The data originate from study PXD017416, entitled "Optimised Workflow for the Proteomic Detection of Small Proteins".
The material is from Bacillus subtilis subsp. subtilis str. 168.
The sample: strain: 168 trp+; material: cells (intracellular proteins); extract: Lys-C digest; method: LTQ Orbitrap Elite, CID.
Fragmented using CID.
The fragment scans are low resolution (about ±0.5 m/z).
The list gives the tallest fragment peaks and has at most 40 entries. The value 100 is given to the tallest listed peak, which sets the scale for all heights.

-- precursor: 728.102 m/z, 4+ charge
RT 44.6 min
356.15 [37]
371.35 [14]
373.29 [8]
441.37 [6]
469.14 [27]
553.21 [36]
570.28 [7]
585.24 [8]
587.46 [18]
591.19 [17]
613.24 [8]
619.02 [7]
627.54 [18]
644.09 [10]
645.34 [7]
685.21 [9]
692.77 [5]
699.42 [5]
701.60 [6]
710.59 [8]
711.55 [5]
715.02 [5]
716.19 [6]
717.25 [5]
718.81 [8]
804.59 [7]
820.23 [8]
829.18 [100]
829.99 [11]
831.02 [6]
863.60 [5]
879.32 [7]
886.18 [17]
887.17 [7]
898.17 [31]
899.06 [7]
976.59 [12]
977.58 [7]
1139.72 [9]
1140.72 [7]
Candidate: no confident match
Observed mass: 2908.379 Da